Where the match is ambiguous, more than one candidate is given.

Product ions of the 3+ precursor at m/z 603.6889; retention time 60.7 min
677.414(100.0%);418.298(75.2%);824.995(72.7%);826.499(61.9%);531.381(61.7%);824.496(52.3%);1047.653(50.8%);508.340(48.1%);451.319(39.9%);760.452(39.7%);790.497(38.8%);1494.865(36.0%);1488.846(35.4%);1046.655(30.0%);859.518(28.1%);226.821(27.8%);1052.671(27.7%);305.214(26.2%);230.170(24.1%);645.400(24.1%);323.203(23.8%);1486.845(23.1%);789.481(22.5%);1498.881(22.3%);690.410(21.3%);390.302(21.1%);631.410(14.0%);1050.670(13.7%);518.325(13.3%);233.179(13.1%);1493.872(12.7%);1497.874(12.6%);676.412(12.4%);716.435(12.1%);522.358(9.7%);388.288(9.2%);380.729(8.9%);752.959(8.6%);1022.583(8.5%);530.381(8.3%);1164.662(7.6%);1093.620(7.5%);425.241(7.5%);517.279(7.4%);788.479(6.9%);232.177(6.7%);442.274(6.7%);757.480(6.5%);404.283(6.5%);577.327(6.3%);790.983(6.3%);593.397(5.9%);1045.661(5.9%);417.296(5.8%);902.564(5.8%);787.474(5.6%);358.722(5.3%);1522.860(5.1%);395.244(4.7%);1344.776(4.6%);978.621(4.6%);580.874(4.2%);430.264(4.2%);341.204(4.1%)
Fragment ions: 451.319 -> y_1; 508.340 -> y_2; 645.400 -> y_3; 323.203 -> y_3++; 716.435 -> y_4; 358.722 -> y_4++; 787.474 -> y_5; 404.283 -> b_1; 518.325 -> b_2; 631.410 -> b_3; 760.452 -> b_4; 859.518 -> b_5; 1022.583 -> b_6; 1093.620 -> b_7; 1164.662 -> b_8; 305.214 -> tag ion
Leading candidate: [TMTpro]-VNLEVYAAHGK[TMTpro]
Confidence: 0.99
Molecular formula: C70[13C]14H135N17[15N]4O22
Theoretical neutral mass: 1808.0442 Da
Mass error: +0.4 ppm
Explained intensity: 23%
Cleavages seen: 10 of 10
Taxon: Bdellovibrio bacteriovorus
Stretches of unproven order: none
Likely co-fragmented peptide: [TMTpro]-SAGGIVLTGSAAAK[TMTpro] (3+, m/z 604.37): 522.358 -> y_2; 577.327 -> b_4; 593.397 -> y_3; 690.410 -> b_5; 789.481 -> b_6; 902.564 -> b_7

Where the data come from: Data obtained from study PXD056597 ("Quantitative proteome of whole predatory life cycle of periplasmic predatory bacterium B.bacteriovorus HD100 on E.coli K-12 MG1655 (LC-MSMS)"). The biological material was derived from Bdellovibrio bacteriovorus HD100. Conditions of this sample: strain: HD100 and K-12 MG1655; material: cell pellet; genotype: wild type; medium: Ca/HEPES buffer. Digestion was done with trypsin. The peptides were measured on Orbitrap Fusion Lumos.